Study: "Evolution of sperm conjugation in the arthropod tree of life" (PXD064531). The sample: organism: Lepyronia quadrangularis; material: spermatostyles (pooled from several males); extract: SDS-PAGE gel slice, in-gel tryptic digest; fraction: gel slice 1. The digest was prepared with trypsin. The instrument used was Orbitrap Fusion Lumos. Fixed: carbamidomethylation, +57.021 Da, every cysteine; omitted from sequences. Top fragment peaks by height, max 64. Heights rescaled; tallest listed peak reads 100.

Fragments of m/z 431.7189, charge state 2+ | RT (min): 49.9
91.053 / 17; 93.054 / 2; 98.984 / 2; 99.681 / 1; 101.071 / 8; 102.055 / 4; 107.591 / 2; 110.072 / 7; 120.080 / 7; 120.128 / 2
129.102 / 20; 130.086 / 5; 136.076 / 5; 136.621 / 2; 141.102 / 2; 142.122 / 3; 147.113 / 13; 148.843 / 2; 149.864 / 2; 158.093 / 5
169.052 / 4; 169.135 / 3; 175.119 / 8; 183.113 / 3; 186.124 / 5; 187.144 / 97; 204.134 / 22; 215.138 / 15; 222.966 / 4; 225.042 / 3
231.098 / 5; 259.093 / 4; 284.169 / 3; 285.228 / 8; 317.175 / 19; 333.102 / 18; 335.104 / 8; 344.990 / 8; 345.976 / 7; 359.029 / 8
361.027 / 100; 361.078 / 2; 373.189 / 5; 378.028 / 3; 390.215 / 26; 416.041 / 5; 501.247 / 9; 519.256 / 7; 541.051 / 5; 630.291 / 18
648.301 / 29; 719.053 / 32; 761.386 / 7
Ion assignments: y1 = 147.113, y2 = 204.134, y3 = 390.215, y4 = 519.256, y5 = 648.301, y6 = 761.386, b2 = 215.138, y1-H2O = 129.102, y1-NH3 = 130.086, y2-H2O = 186.124, y3-NH3 = 373.189, y4-H2O = 501.247, y5-H2O = 630.291, a2 = 187.144, EE-CO internal = 231.098, EE internal = 259.093, imm E = 102.055
Potential peptides:
1. TLEEWGK (possible, 50%)
2. TIEEWGK (possible, 50%)
Observed mass: 861.423 Da